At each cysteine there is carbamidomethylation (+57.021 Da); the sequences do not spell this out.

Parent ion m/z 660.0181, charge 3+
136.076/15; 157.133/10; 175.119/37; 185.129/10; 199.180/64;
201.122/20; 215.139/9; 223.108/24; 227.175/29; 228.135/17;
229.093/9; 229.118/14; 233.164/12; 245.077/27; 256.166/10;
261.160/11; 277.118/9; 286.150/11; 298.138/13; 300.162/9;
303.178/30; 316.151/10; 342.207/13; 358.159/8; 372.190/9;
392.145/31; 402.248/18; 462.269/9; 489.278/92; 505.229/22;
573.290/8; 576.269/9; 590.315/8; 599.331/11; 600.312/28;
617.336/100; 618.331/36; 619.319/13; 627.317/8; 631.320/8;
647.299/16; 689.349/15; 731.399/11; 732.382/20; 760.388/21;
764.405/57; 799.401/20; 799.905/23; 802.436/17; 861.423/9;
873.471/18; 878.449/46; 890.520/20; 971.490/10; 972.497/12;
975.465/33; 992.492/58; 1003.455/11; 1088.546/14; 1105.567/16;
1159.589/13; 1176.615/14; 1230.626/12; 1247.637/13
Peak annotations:
- 175.119: y1
- 303.178: y2
- 402.248: y3
- 489.278: y4
- 617.336: y5
- 764.405: y6
- 878.449: y7
- 992.492: y8
- 1105.567: y9
- 1176.615: y10
- 227.175: b2
- 342.207: b3
- 731.399: b6
- 802.436: b7
- 873.471: b8
- 286.150: y2-17
- 599.331: y5-18
- 861.423: y7-17
- 975.465: y8-17
- 1088.546: y9-17
- 1159.589: y10-17
- 1230.626: y11-17
- 199.180: a2
- 157.133: internal LA-28
- 185.129: internal LA
- 201.122: internal LD-28
- 228.135: internal LN
- 229.093: internal NN
- 229.118: internal LD
- 233.164: internal FL-28
- 245.077: internal DE
- 256.166: internal LAA
- 261.160: internal FL
- 277.118: internal EF
- 358.159: internal LDE
- 392.145: internal DEF
- 505.229: internal LDEF
Top hit: LLDEFLAALNNFQSVQR
Confidence: 99%
Competing matches: none in contention
Modifications: none | Theoretical neutral mass: 1977.0320 Da | Precursor error: +0.3 ppm | Backbone bonds with an ion: 13 of 16 | Species: Nasonia vitripennis | Order not fixed by the main ion series: E4-L6

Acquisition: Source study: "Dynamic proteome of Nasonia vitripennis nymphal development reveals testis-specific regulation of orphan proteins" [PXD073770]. Sample origin: Nasonia vitripennis. The peptides come from proteins digested with trypsin. Acquisition was done on Q Exactive HF.